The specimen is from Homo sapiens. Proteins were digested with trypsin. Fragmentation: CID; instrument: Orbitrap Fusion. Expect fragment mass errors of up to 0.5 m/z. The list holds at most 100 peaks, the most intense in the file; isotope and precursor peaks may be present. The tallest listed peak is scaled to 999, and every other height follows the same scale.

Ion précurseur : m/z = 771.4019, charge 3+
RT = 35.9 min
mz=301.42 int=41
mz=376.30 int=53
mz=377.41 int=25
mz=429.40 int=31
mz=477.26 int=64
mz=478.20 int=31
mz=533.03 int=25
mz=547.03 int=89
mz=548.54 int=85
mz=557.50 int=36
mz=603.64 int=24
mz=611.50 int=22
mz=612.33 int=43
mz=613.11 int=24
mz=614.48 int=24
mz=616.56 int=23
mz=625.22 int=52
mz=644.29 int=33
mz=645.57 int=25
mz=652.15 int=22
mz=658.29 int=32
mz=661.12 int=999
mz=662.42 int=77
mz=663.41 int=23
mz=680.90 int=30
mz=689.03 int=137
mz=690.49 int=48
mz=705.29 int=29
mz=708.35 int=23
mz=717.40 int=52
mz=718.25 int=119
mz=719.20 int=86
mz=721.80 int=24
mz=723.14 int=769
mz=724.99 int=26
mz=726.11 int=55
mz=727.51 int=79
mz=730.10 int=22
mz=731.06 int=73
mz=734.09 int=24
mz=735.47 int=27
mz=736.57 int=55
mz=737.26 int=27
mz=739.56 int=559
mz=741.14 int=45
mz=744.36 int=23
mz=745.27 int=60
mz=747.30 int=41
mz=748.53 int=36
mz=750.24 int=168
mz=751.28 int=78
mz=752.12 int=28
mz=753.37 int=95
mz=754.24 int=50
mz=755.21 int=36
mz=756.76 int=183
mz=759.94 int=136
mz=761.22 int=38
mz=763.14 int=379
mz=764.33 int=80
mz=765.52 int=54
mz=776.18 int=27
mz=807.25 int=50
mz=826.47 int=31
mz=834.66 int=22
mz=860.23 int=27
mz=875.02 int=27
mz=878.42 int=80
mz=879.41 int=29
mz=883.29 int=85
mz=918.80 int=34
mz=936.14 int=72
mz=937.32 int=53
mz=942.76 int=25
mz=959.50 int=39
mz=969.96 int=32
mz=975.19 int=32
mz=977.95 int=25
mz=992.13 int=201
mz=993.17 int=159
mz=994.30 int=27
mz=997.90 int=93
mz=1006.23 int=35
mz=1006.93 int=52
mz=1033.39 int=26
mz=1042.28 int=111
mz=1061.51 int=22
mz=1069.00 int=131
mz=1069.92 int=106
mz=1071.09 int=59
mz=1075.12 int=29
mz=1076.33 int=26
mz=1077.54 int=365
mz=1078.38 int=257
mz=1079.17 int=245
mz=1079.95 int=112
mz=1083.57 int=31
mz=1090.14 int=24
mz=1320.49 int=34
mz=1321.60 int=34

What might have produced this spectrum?
[+229.1629]-AQQSYERLDNDTNATK[+229.1629] - secure, 99%

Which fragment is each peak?
547.03 = b7 2+; 661.12 = b9 2+; 689.03 = y10 2+; 718.25 = b10 2+; 753.37 = y11 2+; 763.14 = y5; 764.33 = y5 13C; 807.25 = b5; 883.29 = b13 2+; 936.14 = b6; 937.32 = b6 13C; 992.13 = y7; 993.17 = y7 13C; 997.90 = y15-NH3 2+ or y15-H2O 2+; 1320.49 = b9; 1321.60 = b9 13C